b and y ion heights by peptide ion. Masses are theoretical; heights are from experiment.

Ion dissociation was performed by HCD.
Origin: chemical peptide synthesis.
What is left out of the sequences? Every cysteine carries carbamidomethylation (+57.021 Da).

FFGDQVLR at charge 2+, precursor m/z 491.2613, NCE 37
175.119	199	y1
288.203	68	y2
295.144	42	b2
352.166	8	b3
387.271	60	y3
417.727	4	y7 2+
467.193	3	b4
515.330	425	y4
630.357	89	y5
687.378	999	y6
834.447	288	y7

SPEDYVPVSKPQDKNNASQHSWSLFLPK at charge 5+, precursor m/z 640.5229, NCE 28
147.113	150	y1
185.092	320	b2
244.166	999	y2
314.135	131	b3
357.250	120	y3
429.162	271	b4
504.318	57	y4
551.774	34	b10 2+
557.806	87	y9 2+
562.277	23	b15 3+
592.225	466	b5
600.292	38	b16 3+
600.301	38	b11 2+
621.835	27	y10 2+
664.330	113	b12 2+
665.351	109	y11 2+
691.293	315	b6
699.689	329	y18 3+
700.870	52	y12 2+
704.434	181	y6
741.354	81	b20 3+
742.387	93	y19 3+
757.891	115	y13 2+
771.398	333	y20 3+
804.420	124	y21 3+
814.913	69	y14 2+
836.771	857	y22 3+
869.794	42	y23 3+
878.960	38	y15 2+
887.415	60	b8
890.513	143	y7
936.474	46	y16 2+
977.545	113	y8
978.969	40	b18 2+
1049.029	208	y18 2+
1114.604	49	y9
1156.593	48	y20 2+

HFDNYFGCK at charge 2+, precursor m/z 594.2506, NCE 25
147.113	134	y1
285.135	597	b2
307.143	164	y2
364.165	251	y3
400.162	117	b3
412.672	25	b6 2+
441.182	18	b7 2+
511.233	161	y4
514.204	46	b4
525.721	37	y8 2+
674.297	79	y5
677.268	169	b5
788.340	182	y6
824.336	182	b6
881.358	145	b7
903.367	908	y7
1041.388	142	b8
1050.435	999	y8

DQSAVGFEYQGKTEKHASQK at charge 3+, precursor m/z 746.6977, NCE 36
147.113	98	y1
244.093	999	b2
275.171	81	y2
331.125	265	b3
362.203	341	y3
402.162	108	b4
433.241	219	y4
501.230	29	b5
557.304	59	y10 2+
570.299	308	y5
621.333	28	y11 2+
698.394	126	y6
702.865	219	y12 2+
767.386	152	y13 2+
827.437	69	y7
840.921	110	y14 2+
869.431	604	y15 2+
918.966	277	y16 2+
928.485	177	y8
954.484	180	y17 2+
998.000	304	y18 2+
1056.580	34	y9
1113.601	212	y10
1241.660	64	y11
1404.723	33	y12

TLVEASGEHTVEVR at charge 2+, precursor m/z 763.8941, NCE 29
175.119	134	y1
215.139	999	b2
274.187	370	y2
314.207	278	b3
403.230	150	y3
435.227	6	y7 2+
443.250	159	b4
463.738	37	y8 2+
502.298	97	y4
507.254	112	y9 2+
514.287	67	b5
542.773	235	y10 2+
601.319	25	b6
603.346	186	y5
607.294	362	y11 2+
656.828	858	y12 2+
658.341	10	b7
713.370	92	y13 2+
740.405	293	y6
787.383	23	b8
869.448	104	y7
924.442	67	b9
926.469	417	y8
1013.501	654	y9
1025.490	52	b10
1084.538	495	y10
1124.558	35	b11
1213.581	602	y11
1253.601	115	b12
1312.649	274	y12
1352.669	26	b13

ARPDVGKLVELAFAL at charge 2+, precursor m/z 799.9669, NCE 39
132.102	194	y1
203.139	324	y2
228.146	476	b2
350.207	42	y3
362.709	77	b7 2+
419.251	307	b8 2+
440.225	999	b4
468.785	140	b9 2+
533.306	115	b10 2+
539.294	398	b5
589.848	80	b11 2+
596.315	472	b6
625.367	80	b12 2+
686.398	19	y13 2+
724.410	660	b7
837.494	300	b8
936.562	167	b9
1065.605	287	b10
1178.689	81	b11
1249.726	114	b12

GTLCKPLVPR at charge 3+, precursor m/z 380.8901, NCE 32
136.589	10	y2 2+
159.076	65	b2
175.119	170	y1
272.172	280	y2
291.192	61	y5 2+
355.240	42	y6 2+
371.240	102	y3
435.249	63	b8 2+
435.255	63	y7 2+
484.324	131	y4
491.797	20	y8 2+
581.377	999	y5
709.472	128	y6
770.423	6	b7
869.491	21	b8
869.503	21	y7

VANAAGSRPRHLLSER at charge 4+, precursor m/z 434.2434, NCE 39
171.113	254	b2
175.119	999	y1
304.162	46	y2
377.714	102	y6 2+
391.194	174	y3
436.581	43	y11 3+
460.260	130	y12 3+
483.939	316	y13 3+
504.278	541	y4
504.291	541	y8 2+
521.954	686	y14 3+
545.633	945	y15 3+
617.362	342	y5
654.368	183	y11 2+
689.887	147	y12 2+
725.405	94	y13 2+
754.421	362	y6